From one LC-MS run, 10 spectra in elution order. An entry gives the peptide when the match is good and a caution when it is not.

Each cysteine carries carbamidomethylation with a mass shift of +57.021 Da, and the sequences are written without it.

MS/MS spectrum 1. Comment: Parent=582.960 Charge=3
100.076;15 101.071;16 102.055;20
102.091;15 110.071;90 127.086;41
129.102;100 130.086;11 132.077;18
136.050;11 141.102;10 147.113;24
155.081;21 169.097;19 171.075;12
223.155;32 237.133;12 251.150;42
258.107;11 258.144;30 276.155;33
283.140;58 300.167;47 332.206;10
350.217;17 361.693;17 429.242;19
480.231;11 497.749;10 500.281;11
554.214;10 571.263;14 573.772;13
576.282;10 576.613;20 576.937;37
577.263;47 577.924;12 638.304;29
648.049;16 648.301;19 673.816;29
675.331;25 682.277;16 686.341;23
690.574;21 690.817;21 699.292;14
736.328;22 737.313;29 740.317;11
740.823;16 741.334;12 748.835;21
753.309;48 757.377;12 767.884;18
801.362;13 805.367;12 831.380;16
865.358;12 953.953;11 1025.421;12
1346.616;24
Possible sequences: none found
Observed mass: 1745.858 Da

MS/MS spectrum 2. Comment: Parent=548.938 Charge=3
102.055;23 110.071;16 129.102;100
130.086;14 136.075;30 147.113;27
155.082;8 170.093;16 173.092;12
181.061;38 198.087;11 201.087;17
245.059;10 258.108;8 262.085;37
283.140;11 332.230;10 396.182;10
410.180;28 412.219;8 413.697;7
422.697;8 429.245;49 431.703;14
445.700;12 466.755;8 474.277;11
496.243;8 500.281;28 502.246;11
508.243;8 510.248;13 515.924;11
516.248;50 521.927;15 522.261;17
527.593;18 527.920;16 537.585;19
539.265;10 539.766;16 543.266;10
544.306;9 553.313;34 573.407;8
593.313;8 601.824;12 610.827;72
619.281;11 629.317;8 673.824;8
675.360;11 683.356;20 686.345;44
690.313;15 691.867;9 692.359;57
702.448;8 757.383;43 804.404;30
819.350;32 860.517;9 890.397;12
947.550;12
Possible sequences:
1) AEKIDMEAAGEAPANK (prob. 90%)
Formula: C68H113N19O26S
Calculated mass: 1643.7825 Da
Intensity explained: 30%
Observed mass: 1643.792 Da
What each peak is: Imm-E 102.055; y1-H2O 129.102; y1-NH3 130.086; y1 147.113; a2 173.092; b2 201.087; internal-AGE 258.108; internal-PAN 283.140; y4-NH3 412.219; y4 429.245; y5 500.281; y7 686.345; y8 757.383
Probably co-isolated: NM(+15.99)YNGTSGTELKGKK (3+), giving b2 262.085; y3 332.230; y5 573.407; y6 702.448; y8 860.517; y9 947.550

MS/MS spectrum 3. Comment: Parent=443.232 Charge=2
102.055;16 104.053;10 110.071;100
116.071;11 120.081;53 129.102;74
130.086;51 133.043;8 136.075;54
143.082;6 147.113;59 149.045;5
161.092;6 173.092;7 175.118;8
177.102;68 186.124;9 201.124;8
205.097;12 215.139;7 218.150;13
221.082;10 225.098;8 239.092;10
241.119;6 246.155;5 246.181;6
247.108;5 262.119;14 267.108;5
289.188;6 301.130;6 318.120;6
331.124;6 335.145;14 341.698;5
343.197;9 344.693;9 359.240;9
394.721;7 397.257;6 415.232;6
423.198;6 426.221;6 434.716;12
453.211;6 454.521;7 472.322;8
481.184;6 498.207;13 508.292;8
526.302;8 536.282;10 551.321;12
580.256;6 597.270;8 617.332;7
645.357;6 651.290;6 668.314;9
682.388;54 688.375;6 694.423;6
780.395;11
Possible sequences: no reliable match
Observed mass: 884.449 Da

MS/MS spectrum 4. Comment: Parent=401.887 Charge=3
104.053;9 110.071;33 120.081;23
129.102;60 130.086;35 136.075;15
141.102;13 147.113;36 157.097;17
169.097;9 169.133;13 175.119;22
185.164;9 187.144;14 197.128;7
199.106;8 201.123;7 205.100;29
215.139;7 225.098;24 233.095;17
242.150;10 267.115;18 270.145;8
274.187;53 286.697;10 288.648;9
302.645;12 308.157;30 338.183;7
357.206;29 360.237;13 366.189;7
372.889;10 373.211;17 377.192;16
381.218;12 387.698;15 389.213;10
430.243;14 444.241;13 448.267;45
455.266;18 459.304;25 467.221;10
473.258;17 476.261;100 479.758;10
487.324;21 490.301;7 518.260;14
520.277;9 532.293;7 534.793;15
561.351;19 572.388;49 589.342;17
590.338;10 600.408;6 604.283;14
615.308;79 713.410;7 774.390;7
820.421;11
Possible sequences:
1) RGYVIPEDVR (prob. 98%)
Formula: C53H86N16O16
Calculated mass: 1202.6408 Da
Intensity explained: 34%
Observed mass: 1202.639 Da
What each peak is: Imm-Y 136.075; y1 175.119; y2 274.187; y5^2 308.157; b3 377.192; y3 389.213; a4 448.267; b4 476.261; y4 518.260; a5 561.351; b5 589.342; y5 615.308

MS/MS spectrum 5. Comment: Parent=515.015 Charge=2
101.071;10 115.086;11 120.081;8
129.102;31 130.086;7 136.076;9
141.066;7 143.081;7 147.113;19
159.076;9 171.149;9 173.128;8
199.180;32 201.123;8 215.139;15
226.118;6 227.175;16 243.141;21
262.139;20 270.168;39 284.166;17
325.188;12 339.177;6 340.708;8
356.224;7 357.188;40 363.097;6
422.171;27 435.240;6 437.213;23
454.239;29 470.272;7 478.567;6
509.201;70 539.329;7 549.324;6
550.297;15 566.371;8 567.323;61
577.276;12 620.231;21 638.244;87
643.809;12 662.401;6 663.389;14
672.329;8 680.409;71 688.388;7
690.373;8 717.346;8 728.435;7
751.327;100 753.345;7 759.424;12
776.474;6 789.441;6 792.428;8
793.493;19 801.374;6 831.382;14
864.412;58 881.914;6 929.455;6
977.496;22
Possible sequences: no peptide assigned
Observed mass: 1028.015 Da
A peptide near this m/z would explain some peaks: NKNPLIILESCDK (3+), giving y1 147.113; y2 262.139; b3 357.188; y3 422.171; b4 454.239; y4 509.201; b5 567.323; y5 638.244; b6 680.409; y6 751.327; b7 793.493; y7 864.412; y8 977.496

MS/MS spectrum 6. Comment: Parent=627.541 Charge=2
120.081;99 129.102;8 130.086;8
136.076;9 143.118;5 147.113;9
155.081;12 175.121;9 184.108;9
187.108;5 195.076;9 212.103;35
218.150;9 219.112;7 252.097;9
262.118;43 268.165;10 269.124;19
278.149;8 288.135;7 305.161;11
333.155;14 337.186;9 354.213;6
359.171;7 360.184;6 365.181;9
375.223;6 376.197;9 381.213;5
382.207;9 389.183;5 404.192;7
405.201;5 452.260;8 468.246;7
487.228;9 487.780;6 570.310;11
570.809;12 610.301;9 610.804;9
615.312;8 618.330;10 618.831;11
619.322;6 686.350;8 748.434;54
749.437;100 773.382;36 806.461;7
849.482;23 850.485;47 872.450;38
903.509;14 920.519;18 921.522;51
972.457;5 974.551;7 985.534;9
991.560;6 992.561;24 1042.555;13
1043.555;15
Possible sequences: no reliable match
Observed mass: 1253.067 Da
A peptide near this m/z would explain some peaks: NPGIVSAFSYAK (2+), giving y1 147.113; b2 212.103; y2 218.150; b3 269.124; y3 381.213; b4 382.207; y4 468.246; y5 615.312; y6 686.350; y7 773.382; y8 872.450; y9 985.534; y10 1042.555

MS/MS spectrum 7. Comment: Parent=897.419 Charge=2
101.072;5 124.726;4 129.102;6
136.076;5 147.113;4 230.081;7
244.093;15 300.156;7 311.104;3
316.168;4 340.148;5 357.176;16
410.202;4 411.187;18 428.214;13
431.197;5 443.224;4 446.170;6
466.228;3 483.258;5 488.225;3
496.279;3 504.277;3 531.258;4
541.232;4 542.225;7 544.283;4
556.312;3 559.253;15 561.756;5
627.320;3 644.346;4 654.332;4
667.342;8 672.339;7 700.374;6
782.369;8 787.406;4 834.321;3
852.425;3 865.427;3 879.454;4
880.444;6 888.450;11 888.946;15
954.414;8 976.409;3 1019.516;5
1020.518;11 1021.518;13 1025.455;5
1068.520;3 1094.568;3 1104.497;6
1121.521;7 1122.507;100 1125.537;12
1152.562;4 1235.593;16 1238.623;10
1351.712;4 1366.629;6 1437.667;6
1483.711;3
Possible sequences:
1) LGMEIQPKDM(+15.99)TEEEK (prob. 75%)
2) another sequence or form (prob. 25%)
Observed mass: 1792.823 Da
What each peak is: Imm-Q 101.072; y1-H2O 129.102; y1 147.113; b4 431.197; b5 544.283; y9^2 561.756; a6 644.346; b6-H2O 654.332; b6 672.339; p-CH4SO^2 865.427; y8 1025.455; y9-H2O 1104.497; y9 1122.507

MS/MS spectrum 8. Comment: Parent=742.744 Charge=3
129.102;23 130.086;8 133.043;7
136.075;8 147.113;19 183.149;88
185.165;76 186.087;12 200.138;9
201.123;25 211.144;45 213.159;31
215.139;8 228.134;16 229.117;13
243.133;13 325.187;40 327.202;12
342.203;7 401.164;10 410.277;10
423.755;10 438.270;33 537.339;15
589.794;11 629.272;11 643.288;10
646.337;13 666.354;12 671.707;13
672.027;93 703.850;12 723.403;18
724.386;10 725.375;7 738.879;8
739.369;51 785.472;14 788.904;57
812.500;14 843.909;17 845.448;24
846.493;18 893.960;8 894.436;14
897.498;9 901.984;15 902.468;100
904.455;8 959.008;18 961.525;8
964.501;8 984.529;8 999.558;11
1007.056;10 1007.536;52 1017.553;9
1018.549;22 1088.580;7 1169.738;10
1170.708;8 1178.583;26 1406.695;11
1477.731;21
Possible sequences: no reliable match
Observed mass: 2225.210 Da

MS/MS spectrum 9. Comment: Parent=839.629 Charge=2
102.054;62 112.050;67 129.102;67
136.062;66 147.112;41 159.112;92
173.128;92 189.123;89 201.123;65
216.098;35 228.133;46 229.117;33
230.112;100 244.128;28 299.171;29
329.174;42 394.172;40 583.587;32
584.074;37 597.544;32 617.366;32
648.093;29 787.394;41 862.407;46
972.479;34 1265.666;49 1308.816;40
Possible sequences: no confident match
Observed mass: 1677.243 Da

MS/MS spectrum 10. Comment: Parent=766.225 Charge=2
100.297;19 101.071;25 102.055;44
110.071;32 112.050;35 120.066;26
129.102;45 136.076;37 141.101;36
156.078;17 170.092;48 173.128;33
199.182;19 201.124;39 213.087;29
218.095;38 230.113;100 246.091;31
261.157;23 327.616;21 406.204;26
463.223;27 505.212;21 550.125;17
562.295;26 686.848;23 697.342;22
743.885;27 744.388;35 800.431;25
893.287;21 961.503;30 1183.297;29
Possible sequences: not identified
Observed mass: 1530.435 Da

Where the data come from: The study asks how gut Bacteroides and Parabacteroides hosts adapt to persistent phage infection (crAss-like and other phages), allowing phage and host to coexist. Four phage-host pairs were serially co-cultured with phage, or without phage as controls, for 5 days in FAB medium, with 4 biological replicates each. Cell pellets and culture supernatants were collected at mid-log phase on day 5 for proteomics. Proteins were digested with trypsin. Precursors were fragmented using HCD; instrument: Orbitrap Exploris 480.